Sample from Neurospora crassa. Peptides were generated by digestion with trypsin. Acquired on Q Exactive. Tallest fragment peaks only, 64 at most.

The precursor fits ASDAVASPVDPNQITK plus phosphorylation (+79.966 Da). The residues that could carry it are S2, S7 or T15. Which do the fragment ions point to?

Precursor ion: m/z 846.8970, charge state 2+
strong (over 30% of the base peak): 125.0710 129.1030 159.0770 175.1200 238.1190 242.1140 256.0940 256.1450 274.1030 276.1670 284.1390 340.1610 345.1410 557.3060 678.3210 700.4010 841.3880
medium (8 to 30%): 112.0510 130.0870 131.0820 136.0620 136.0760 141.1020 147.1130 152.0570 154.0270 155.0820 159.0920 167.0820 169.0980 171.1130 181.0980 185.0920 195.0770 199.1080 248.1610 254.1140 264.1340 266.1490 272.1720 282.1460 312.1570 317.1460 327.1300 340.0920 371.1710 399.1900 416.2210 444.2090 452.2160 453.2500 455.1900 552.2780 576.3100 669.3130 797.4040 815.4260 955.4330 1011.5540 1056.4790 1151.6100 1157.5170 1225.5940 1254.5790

The modification is placed on S7, which gives ASDAVAS(ph)PVDPNQITK. When tested against b2 at 159.0770, b3 at 274.1030 and b4 at 345.1410, the placement at S7 holds and the placement at S2 does not. S7 fits y2 at 248.1610, y6 at 700.4010 and y7 at 815.4260; the alternative, T15, fails to.

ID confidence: almost certain, 99%
Assignments:
y1-H2O: 129.10
y1-NH3: 130.09
a2: 131.08
y1: 147.11
b2: 159.08
y2: 248.16
b3-H2O: 256.09
b3: 274.10
PVD internal: 312.16
a4: 317.15
b4-H2O: 327.13
PNQ internal: 340.16
b4: 345.14
b5: 444.21
PNQI internal: 453.25
DPNQ internal: 455.19
y11-H3PO4++: 576.31
y6: 700.40
y7: 815.43
y9: 1011.55
y11-H3PO4: 1151.61